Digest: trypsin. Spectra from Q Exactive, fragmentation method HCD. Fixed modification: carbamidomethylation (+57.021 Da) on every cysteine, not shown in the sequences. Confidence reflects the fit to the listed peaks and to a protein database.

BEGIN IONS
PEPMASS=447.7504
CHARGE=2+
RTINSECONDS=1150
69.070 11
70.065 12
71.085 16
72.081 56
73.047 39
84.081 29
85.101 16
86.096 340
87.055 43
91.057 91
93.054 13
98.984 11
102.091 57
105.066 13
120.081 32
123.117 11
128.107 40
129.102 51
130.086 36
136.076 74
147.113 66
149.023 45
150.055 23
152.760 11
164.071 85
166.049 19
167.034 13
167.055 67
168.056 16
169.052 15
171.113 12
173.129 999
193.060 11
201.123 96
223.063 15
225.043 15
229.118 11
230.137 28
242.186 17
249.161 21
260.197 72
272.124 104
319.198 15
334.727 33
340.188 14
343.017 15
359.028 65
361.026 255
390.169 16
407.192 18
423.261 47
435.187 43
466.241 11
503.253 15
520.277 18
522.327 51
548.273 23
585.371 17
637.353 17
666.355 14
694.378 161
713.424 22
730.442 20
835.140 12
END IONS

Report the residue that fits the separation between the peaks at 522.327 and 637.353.
gap=115.026; residue=aspartate (D); residue mass=115.027

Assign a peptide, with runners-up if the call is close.
SIGDVYLK
Certainty: confident
Runners-up: none in contention

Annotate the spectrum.
m/z 72.081: Imm-V
m/z 84.081: Imm-K-17
m/z 86.096: Imm-L/I
m/z 129.102: y(1)-18
m/z 130.086: y(1)-17
m/z 136.076: Imm-Y
m/z 147.113: y(1)
m/z 171.113: internal IG
m/z 173.129: a(2)
m/z 201.123: b(2)
m/z 242.186: y(2)-18
m/z 260.197: y(2)
m/z 272.124: internal GDV
m/z 423.261: y(3)
m/z 435.187: internal GDVY
m/z 522.327: y(4)
m/z 637.353: y(5)
m/z 694.378: y(6)

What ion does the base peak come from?
The signal at m/z 173.129 is annotated a(2): the first 2 residues (SI), charge 1+, minus CO.